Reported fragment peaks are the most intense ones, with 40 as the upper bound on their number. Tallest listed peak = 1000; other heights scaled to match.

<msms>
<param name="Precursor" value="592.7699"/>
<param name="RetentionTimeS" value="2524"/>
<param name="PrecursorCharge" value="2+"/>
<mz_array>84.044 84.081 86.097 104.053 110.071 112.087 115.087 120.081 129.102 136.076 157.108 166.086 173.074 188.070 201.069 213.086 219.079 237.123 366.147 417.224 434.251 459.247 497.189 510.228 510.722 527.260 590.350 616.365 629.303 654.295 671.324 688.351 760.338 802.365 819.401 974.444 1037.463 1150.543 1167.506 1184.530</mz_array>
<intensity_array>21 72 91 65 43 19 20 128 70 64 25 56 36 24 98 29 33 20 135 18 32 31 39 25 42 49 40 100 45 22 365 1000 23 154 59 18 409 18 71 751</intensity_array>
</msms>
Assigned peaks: 104.053: immonium M | 112.087: immonium R-NH3 | 120.081: immonium F | 136.076: immonium Y | 166.086: y1 | 173.074: internal-PC-CO | 201.069: internal-PC | 213.086: internal-PD | 366.147: y3 | 417.224: internal-YRP | 459.247: b3-NH3 | 497.189: y4 | 510.228: b8^2+ | 671.324: b5-NH3 | 688.351: b5 | 802.365: b6-NH3 | 1184.530: parent
Hits: {"RYRPDMPCF": "highly likely, 90%"}
Mods: none
Formula: C52H77N15O13S2
Error: -1.2 ppm
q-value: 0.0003
Precursor neutral mass: 1183.525 Da
Residues the ladder does not order: R1-D5, P7-C8

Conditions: The origin of the sample is Homo sapiens. Digestion enzyme: none used. Measurements were performed with Q Exactive as the instrument.